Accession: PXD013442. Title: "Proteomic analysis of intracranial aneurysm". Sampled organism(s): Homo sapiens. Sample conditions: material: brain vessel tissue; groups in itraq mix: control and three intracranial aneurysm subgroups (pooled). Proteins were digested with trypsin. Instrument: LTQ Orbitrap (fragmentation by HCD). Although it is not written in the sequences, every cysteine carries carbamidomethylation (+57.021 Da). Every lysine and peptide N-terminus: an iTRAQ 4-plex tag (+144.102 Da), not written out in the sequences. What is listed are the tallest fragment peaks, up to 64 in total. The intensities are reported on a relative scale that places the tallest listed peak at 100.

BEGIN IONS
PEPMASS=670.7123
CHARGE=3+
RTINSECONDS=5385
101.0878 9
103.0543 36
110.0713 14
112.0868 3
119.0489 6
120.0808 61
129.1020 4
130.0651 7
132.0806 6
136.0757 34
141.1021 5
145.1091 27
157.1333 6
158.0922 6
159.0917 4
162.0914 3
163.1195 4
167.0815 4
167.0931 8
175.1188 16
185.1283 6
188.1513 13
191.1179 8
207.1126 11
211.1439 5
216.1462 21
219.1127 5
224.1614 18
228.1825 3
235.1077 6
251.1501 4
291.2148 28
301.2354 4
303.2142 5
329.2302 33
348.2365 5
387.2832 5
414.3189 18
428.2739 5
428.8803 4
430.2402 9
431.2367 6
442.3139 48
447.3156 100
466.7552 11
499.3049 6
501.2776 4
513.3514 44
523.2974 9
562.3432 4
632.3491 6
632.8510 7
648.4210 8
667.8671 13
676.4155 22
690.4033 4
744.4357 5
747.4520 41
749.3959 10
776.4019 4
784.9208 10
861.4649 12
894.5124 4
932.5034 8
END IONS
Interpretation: ALLAYAFALAGNQDKR
Certainty: very high
PTMs: only the fixed ones | Chemical formula: C86[13C]6H148N24[15N]2O24 | Precursor mass error: -7.5 ppm | Intensity explained: 77% | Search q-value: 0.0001 | Source protein: Alpha-2-macroglobulin (A2M, P01023) | Protein's organism: Homo sapiens | Residues whose order the peaks leave open: G11-N12
Peak annotations: 175.12 -> y1, 447.32 -> y2, 224.16 -> y2²⁺, 562.34 -> y3, 690.40 -> y4, 861.46 -> y6, 431.24 -> y6²⁺, 932.50 -> y7, 466.76 -> y7²⁺, 523.30 -> y8²⁺, 632.35 -> y10²⁺, 667.87 -> y11²⁺, 749.40 -> y12²⁺, 784.92 -> y13²⁺, 216.15 -> b1, 329.23 -> b2, 442.31 -> b3, 513.35 -> b4, 676.42 -> b5, 747.45 -> b6, 894.51 -> b7, 158.09 -> y1-NH3, 776.40 -> y13-NH3²⁺, 188.15 -> a1, 301.24 -> a2, 414.32 -> a3, 648.42 -> a5, 157.13 -> int. LA-CO, 185.13 -> int. LA, 191.12 -> int. AF-CO, 207.11 -> int. AY-CO, 219.11 -> int. AF, 235.11 -> int. AY, 112.09 -> immonium R-NH3, 120.08 -> immonium F, 136.08 -> immonium Y, 145.11 -> whole tag, 632.85 -> y10²⁺ 13C